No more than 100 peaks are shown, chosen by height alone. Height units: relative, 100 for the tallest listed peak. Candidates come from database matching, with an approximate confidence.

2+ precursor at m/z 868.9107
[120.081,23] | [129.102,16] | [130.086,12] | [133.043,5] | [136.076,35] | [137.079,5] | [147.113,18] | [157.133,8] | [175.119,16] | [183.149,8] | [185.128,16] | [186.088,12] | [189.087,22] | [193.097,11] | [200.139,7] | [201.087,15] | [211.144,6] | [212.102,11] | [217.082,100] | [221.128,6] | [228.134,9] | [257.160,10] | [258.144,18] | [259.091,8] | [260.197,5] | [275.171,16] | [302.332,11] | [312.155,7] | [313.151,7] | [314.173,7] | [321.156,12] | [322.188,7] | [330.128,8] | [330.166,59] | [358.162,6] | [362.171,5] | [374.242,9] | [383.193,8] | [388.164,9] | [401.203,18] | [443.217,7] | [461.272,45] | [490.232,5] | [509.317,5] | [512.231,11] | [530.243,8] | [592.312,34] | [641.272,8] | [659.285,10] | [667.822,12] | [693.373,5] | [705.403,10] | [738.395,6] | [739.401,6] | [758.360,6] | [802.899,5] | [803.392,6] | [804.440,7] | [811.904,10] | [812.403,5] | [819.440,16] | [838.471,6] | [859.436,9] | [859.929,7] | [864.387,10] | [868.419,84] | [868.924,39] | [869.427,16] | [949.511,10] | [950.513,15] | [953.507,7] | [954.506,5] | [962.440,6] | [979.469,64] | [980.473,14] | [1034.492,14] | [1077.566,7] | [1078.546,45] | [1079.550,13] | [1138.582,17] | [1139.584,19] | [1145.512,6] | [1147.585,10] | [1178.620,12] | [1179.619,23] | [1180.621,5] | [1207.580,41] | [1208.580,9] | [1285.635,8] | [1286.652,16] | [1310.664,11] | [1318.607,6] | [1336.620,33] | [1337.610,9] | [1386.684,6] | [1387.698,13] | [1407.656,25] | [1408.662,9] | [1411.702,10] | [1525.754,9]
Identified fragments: y1 at 147.113, y2 at 275.171, y3 at 374.242, y4 at 461.272, y5 at 592.312, y6 at 705.403, y7 at 819.440, y8 at 979.469, y8^2 at 490.232, y9 at 1078.546, y10 at 1207.580, y11 at 1336.620, y12 at 1407.656, b2 at 217.082, b3 at 330.166, b4 at 401.203, b5 at 530.243, b6 at 659.285, b7 at 758.360, b10 at 1145.512, y1-H2O at 129.102, y1-NH3 at 130.086, y2-H2O at 257.160, y2-NH3 at 258.144, y8-NH3 at 962.440, y11-H2O at 1318.607, b3-H2O at 312.155, b4-H2O at 383.193, b5-H2O at 512.231, b6-H2O at 641.272, a2 at 189.087, int. LA-CO at 157.133, int. LA at 185.128, int. NI-CO at 200.139, int. AE at 201.087, int. NI at 228.134, int. EE at 259.091, int. ELA at 314.173, int. AEE at 330.128, int. EEV at 358.162, int. C[+57.0215]NI at 388.164, int. ELAE at 443.217, C(cam) immonium at 133.043, y8+i at 980.473, y9+i at 1079.550, y10+i at 1208.580, y12+i at 1408.662
Hits:
- SELAEEVC[+57.0215]NIMSVQK - 99%
Elemental formula: C71H121N19O27S2
Explained intensity: 57%
Bond coverage: 13 of 14
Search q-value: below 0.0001
Order taken from the database: S1-E2

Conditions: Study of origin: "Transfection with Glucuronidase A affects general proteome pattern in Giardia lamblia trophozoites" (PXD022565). Material from Giardia duodenalis assemblage B was analysed. For digestion, trypsin was used. MS/MS on Q Exactive HF, fragmentation by HCD.